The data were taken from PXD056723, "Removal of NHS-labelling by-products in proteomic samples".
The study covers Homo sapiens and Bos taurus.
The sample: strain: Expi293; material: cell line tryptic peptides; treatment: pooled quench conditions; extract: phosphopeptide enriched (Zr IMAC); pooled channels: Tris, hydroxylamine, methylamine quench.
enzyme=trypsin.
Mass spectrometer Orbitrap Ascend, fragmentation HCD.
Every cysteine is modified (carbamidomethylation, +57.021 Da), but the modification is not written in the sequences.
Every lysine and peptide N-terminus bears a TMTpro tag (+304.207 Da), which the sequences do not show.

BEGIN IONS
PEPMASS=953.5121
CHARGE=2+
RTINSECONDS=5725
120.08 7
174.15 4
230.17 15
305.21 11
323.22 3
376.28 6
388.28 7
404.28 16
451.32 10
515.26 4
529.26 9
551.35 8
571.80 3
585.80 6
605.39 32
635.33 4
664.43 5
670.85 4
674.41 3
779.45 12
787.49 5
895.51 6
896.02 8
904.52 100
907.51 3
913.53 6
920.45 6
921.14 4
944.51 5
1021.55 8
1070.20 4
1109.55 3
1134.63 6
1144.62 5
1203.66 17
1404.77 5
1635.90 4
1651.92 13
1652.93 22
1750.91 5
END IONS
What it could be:
- VFIDQNLS(+79.97)PGK (very strong)
Precursor error: -8.5 ppm
Intensity explained: 66%
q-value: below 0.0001
Observed mass: 1905.010 Da
Peaks accounted for:
- imm(F), 120.08
- tag ion, 305.21
- a1, 376.28
- b1, 404.28
- y1, 451.32
- b2, 551.35
- y3, 605.39
- b3, 664.43
- y4-H3PO4, 674.41
- b4, 779.45
- y5-H3PO4, 787.49
- precursor-H3PO4²⁺, 904.52
- b5, 907.51
- precursor-H2O²⁺, 944.51
- b6, 1021.55
- y7-H2O, 1109.55
- b7, 1134.63
- y8-H3PO4, 1144.62
- b8-H3PO4, 1203.66
- y10-H3PO4, 1404.77